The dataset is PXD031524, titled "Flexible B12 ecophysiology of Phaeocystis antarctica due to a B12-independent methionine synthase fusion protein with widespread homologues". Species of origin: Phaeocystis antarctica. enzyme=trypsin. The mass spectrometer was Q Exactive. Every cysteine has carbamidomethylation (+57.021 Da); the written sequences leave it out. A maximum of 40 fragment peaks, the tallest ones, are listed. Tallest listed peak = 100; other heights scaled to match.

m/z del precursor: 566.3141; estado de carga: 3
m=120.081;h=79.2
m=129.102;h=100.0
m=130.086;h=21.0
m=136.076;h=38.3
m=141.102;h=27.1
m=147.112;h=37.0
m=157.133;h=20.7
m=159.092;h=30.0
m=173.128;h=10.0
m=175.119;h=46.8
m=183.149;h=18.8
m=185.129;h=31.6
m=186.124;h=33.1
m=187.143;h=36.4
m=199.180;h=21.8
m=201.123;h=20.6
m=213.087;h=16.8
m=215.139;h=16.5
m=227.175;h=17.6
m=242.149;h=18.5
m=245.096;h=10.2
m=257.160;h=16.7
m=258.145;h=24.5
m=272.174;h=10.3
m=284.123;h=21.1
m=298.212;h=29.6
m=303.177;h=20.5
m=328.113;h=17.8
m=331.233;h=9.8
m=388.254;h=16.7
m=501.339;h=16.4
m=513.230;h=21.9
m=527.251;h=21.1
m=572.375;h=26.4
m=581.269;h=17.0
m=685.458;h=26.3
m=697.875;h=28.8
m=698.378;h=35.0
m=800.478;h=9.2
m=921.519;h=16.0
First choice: GKPDDPM(+15.99)AALIALLQK 90%
Modified residues: oxidation on M7
Chemical formula: C75H129N19O23S
Cleavages seen: 7 of 15
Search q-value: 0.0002
Protein: glycine--tRNA ligase (PANT1444_LOCUS16944, A0A7S0HU55)
Location: 696-711
Peak annotations: 129.102 (y1-H2O) | 130.086 (y1-NH3) | 147.112 (y1) | 186.124 (b2) | 257.160 (y2-H2O) | 258.145 (y2-NH3) | 298.212 (internal ALI) | 328.113 (internal PDD) | 388.254 (y3) | 501.339 (y4) | 513.230 (b5) | 572.375 (y5) | 685.458 (y6)